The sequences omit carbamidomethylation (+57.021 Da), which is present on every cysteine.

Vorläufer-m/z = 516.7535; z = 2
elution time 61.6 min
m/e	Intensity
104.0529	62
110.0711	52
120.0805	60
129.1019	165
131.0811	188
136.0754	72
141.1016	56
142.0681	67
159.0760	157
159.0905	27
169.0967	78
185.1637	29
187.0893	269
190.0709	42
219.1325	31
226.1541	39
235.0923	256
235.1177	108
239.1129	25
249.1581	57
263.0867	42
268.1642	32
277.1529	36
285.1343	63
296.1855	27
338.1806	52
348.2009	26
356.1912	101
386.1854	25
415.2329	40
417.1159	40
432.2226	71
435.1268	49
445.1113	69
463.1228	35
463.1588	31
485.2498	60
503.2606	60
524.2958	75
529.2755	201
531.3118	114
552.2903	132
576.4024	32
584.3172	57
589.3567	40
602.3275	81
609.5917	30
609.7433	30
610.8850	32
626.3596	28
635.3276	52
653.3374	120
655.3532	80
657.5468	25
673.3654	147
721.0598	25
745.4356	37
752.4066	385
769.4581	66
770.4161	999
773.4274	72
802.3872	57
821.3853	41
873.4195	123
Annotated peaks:
mz,ion
219.1325,y(2) +TV
356.1912,y(3) +H
503.2606,y(4) +F
602.3275,y(5) +V
673.3654,y(6) +A
770.4161,y(7) +P
263.0867,b(2) +MM
338.1806,y(3)-H2O
485.2498,y(4)-H2O
584.3172,y(5)-H2O
655.3532,y(6)-H2O
752.4066,y(7)-H2O
235.0923,a(2)
141.1016,int PA-CO
169.0967,int PA
239.1129,int HT
268.1642,int PAV
285.1343,int FH
415.2329,int PAVF
552.2903,int PAVFH
653.3374,int PAVFHT
104.0529,imm. M
110.0711,imm. H
120.0805,imm. F
Candidates, best first:
  MMPAVFHTV, 99%
Theoretical neutral mass: 1031.4932 Da | Error: -0.8 ppm | Intensity explained: 53% | Backbone bonds with an ion: 6 of 8 | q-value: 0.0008 | Neutral mass: 1031.492 Da | Residues whose order the peaks leave open: T8-V9

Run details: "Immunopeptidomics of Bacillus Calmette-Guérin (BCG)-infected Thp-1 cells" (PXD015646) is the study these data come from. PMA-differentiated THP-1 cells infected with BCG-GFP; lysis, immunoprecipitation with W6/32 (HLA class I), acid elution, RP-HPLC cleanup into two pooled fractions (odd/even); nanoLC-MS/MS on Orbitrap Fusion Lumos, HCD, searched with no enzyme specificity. Conditions of this sample: organism: Homo sapiens infected with Mycobacterium bovis BCG; strain: THP-1; material: macrophage-like cells (PMA-differentiated); treatment: infection with BCG-GFP; extract: HLA class I-bound peptides (W6/32 immunoprecipitation); fraction: pooled odd HPLC fractions. These peptides were analyzed without prior protease digestion. Note that the instrument was Orbitrap Fusion Lumos.